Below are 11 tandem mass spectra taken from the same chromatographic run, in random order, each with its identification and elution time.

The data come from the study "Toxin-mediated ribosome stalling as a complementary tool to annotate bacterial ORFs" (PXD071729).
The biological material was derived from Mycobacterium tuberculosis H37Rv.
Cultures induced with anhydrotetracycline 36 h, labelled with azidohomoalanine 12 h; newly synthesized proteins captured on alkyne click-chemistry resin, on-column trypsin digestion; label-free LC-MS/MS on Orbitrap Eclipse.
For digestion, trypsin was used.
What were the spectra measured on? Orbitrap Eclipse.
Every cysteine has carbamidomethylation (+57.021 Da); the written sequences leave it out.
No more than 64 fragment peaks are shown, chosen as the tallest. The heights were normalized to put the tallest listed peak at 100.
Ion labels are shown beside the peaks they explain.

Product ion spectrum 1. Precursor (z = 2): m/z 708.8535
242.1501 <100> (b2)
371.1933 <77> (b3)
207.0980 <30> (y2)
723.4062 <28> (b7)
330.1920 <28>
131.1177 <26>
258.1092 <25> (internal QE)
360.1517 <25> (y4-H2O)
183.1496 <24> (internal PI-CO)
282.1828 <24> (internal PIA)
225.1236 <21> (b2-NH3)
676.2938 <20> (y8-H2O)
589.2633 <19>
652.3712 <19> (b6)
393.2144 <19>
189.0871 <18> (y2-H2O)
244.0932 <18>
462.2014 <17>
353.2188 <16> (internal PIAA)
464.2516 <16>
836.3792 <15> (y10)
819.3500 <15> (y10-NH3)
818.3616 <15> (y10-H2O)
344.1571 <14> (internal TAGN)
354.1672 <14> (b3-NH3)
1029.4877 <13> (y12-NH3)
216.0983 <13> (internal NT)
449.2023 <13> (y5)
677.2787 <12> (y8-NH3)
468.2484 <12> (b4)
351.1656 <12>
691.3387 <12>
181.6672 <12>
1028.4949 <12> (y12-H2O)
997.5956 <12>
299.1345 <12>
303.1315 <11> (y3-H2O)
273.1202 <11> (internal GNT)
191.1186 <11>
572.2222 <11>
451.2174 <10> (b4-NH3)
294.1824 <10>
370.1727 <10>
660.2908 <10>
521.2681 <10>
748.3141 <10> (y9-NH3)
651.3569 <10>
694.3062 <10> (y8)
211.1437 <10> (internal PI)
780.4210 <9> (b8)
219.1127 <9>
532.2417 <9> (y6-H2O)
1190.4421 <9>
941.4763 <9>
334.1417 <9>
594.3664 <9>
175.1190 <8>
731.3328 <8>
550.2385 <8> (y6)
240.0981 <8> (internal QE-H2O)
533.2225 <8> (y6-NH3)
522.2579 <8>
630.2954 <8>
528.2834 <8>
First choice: LQEPIAAGSTAGNTS, very strong, 99%
Elution time: 51.0 minutes

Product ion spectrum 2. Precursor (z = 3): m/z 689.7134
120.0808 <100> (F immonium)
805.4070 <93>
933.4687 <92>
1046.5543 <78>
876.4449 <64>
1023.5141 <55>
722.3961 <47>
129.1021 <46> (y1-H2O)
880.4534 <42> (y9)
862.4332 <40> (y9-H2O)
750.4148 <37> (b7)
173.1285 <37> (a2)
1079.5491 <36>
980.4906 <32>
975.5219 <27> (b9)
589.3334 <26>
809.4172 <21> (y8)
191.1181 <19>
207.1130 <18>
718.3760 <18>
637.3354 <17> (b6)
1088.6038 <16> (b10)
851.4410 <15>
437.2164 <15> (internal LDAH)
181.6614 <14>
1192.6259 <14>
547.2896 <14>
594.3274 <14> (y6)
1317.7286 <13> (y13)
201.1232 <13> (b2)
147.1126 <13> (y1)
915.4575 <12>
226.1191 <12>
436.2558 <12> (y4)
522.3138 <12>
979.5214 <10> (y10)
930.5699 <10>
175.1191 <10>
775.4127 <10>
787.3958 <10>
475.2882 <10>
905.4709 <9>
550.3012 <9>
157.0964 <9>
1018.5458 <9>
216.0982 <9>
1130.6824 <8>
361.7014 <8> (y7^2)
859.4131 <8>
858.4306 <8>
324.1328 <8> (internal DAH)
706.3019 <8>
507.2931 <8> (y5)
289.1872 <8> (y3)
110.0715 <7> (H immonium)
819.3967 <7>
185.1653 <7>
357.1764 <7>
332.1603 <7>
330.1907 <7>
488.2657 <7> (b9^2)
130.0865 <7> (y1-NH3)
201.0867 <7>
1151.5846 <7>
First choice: SLLDAHIPQLVASQSAFAAK, very strong, 99%
Elution time: 106.9 minutes

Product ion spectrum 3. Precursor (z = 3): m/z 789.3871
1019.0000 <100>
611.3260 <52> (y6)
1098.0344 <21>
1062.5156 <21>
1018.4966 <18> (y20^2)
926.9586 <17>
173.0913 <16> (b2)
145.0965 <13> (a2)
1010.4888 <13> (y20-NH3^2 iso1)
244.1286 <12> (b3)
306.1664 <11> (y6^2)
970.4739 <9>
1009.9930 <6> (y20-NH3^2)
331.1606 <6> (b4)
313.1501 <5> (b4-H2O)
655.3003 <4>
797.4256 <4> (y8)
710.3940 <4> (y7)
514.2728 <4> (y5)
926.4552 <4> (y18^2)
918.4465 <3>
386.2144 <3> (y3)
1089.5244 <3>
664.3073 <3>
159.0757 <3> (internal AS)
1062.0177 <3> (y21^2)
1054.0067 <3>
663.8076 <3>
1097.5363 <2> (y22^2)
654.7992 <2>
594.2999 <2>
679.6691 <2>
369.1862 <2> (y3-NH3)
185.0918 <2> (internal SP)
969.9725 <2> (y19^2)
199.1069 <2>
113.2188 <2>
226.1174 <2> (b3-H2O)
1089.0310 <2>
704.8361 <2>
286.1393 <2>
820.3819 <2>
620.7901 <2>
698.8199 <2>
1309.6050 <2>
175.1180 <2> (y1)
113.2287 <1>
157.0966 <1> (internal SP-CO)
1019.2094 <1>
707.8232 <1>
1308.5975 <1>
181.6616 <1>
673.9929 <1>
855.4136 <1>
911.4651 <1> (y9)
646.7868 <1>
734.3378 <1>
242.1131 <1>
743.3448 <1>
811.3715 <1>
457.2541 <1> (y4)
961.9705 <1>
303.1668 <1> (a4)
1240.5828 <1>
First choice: TAASPSPSRPQSSSNNSVPGAPNR, very strong, 99%
Elution time: 37.1 minutes

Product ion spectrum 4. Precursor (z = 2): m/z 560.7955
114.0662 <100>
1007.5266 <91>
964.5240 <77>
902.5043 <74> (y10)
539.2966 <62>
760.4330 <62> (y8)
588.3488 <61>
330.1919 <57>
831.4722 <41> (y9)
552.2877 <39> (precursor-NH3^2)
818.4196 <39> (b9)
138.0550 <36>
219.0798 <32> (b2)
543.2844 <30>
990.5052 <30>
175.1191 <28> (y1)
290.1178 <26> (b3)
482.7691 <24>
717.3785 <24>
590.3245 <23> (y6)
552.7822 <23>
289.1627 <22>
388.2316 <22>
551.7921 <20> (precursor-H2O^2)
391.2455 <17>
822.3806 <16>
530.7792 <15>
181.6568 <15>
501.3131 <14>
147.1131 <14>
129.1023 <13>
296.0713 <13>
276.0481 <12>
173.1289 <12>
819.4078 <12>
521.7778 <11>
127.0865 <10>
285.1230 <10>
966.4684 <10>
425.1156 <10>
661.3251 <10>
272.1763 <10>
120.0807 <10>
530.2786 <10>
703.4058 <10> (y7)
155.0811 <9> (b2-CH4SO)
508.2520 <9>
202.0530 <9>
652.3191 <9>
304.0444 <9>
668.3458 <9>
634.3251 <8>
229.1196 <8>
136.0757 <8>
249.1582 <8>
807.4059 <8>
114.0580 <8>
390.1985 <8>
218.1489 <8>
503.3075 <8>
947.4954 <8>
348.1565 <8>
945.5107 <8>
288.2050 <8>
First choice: AM[+15.9949]AAGLSSLAGR, very strong, 99%
Elution time: 54.6 minutes

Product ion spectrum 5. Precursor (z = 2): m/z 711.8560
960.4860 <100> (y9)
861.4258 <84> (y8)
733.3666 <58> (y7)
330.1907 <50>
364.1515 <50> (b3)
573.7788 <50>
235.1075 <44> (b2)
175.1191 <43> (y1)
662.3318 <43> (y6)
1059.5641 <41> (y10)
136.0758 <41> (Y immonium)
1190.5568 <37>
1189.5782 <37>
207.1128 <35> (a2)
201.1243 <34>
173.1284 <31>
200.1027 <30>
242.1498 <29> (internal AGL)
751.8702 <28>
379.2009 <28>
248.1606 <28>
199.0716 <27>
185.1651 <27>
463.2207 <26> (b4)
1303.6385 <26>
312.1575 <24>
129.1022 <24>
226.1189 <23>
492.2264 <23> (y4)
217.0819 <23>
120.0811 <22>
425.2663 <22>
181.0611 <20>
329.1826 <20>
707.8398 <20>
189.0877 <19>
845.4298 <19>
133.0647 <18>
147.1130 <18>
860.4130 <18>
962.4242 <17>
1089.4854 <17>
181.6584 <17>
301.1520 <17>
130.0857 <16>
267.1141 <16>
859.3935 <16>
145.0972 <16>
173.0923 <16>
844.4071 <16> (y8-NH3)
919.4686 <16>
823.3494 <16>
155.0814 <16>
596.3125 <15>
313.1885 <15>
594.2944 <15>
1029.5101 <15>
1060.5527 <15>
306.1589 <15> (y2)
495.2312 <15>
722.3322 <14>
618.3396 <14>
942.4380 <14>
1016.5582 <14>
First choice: YAEVVQAGLGEMR, very strong, 99%
Elution time: 78.8 minutes

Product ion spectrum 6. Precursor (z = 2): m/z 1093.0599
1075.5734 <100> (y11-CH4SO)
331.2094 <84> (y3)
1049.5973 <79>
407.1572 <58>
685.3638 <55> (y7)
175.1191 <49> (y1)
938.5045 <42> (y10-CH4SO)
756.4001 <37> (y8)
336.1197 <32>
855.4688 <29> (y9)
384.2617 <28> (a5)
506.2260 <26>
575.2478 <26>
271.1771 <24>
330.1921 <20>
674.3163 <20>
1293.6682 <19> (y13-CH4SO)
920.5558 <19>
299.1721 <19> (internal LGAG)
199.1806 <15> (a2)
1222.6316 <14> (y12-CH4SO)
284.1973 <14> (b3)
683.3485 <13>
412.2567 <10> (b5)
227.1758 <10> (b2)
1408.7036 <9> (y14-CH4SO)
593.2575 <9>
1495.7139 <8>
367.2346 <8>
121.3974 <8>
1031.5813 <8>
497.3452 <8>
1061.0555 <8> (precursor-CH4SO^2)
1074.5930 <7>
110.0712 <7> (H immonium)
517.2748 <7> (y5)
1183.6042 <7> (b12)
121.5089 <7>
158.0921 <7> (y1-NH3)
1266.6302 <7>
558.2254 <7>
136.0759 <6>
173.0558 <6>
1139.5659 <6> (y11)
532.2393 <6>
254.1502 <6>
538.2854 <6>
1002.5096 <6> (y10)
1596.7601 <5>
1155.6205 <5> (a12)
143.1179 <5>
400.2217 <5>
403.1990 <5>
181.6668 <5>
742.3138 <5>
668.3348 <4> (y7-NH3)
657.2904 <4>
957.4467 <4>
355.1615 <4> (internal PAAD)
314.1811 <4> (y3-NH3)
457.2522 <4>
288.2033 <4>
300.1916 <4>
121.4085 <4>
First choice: LLGAGITSDAFHM[+15.9949]VAPAADGVR, very strong, 99%
Elution time: 102.3 minutes

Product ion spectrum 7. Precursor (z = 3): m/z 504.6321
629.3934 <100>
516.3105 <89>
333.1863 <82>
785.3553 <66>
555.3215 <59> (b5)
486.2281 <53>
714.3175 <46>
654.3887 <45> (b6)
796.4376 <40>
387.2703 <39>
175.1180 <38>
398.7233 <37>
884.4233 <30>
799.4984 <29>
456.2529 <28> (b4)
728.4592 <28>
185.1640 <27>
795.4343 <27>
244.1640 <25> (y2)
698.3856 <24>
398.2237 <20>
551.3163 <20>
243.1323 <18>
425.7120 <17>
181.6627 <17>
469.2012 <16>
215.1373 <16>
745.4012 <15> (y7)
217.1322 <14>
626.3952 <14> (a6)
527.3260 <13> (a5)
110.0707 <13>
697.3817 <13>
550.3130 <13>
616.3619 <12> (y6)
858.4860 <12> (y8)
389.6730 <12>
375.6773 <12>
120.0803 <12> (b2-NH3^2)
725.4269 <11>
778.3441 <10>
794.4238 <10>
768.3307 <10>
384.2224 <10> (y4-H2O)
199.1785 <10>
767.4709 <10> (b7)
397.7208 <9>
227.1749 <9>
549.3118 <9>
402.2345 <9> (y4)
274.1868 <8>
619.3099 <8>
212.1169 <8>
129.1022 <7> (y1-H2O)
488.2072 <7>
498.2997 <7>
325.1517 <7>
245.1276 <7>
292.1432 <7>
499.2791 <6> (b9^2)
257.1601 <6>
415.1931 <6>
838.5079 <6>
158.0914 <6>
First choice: RVAEVVLETLGTPK, very strong, 99%
Probable second peptide in the scan: KGDNAPMAVIELVR, 3+, precursor 504.94. Ions: y1 175.1180, y2 274.1868, y3 387.2703, b4 415.1931, b5 486.2281, y4 516.3105, y5 629.3934, b7 714.3175, y6 728.4592, b8 785.3553, y7 799.4984, b9 884.4233
Elution time: 102.9 minutes

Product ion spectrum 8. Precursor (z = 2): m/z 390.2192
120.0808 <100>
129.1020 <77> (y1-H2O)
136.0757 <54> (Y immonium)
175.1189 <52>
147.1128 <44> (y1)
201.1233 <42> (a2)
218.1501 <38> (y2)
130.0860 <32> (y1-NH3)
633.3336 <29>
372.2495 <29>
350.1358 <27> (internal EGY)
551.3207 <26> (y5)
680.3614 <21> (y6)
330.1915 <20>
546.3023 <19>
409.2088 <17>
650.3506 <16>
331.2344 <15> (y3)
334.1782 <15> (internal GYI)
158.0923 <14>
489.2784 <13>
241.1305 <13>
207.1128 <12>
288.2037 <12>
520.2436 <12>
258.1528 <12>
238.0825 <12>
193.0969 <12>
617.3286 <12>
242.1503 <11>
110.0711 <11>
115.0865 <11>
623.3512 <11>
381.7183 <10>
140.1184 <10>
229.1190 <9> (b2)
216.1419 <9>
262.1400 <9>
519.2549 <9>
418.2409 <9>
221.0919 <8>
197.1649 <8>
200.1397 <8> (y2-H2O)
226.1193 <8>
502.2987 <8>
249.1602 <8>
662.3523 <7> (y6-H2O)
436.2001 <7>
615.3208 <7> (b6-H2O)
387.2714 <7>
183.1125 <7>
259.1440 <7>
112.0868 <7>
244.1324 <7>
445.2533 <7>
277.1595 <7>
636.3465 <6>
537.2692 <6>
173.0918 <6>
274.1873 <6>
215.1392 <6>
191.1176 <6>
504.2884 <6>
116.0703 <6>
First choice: VEGYIAK, very strong, 99%
Elution time: 32.1 minutes

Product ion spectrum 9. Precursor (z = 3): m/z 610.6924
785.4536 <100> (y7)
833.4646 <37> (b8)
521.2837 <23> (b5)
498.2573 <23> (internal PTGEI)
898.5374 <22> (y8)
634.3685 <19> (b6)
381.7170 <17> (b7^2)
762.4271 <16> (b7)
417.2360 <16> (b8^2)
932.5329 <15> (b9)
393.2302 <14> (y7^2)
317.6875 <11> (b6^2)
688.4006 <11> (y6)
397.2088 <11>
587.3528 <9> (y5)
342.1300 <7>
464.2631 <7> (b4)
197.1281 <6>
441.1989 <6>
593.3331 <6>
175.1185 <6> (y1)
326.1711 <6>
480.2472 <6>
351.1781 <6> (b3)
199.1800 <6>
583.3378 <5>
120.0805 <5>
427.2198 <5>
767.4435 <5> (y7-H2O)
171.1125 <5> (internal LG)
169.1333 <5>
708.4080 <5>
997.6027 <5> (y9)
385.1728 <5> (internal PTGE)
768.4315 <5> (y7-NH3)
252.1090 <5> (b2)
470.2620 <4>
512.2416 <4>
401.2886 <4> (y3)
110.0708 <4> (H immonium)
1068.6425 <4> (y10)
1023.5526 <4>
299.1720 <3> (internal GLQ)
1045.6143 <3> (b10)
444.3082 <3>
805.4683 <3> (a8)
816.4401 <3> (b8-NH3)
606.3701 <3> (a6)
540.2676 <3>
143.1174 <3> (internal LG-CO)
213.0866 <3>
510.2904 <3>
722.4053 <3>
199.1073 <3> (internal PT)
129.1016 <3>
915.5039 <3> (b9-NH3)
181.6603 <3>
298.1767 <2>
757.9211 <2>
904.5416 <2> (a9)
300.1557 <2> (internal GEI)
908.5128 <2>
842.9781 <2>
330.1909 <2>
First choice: HNVLGLQAVLPTGEIIR, very strong, 99%
Elution time: 109.7 minutes

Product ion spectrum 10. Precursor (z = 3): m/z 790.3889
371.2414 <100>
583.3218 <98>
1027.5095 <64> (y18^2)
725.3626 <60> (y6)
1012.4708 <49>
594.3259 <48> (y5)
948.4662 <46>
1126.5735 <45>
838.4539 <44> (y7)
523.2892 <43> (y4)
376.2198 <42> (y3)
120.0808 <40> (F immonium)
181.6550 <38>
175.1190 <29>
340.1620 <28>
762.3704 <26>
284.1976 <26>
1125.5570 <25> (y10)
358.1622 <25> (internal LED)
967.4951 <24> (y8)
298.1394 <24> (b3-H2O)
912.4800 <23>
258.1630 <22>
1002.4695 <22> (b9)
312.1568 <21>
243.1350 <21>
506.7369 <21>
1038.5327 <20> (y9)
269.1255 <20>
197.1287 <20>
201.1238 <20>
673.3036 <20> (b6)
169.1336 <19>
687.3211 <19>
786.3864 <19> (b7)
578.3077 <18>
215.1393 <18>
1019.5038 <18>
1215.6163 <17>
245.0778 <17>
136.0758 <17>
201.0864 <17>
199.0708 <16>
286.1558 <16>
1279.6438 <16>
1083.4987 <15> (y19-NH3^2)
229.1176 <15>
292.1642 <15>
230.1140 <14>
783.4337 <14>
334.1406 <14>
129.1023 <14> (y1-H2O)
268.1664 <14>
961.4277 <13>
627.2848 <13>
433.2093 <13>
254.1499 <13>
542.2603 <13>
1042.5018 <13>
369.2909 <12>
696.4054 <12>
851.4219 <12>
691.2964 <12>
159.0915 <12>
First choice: VSELEDLTDLESAELMAFTQK, very strong, 99%
Probable second peptide in the scan: WVASVEELM[+15.9949]NAVDESIPDPVR, 3+, precursor 791.39. Ions: y1 175.1190, b2 286.1558, y3 371.2414, y5 583.3218, y6 696.4054, y7 783.4337, y8 912.4800, y10 1126.5735
Elution time: 117.5 minutes

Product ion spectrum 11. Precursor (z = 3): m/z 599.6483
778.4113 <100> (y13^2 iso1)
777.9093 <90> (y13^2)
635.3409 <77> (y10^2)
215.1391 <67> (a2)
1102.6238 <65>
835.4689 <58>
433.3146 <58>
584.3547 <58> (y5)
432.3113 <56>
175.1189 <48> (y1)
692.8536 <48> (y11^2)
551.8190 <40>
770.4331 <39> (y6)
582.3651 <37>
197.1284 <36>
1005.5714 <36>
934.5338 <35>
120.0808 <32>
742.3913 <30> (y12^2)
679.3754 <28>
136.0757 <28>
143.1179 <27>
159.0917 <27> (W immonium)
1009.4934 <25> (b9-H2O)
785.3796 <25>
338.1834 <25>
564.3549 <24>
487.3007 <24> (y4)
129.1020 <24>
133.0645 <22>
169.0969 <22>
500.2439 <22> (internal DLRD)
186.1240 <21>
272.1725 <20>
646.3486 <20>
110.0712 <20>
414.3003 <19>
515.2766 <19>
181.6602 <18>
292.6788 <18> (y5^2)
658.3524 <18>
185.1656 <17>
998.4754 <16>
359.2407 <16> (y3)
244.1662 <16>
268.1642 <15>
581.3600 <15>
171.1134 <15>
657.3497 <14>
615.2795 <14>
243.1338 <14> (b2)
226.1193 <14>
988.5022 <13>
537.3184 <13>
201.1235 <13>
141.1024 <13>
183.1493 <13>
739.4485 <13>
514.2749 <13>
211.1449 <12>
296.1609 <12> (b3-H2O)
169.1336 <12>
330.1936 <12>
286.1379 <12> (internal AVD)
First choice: EIAVDLRDDWPQALR, very strong, 99%
Elution time: 104.1 minutes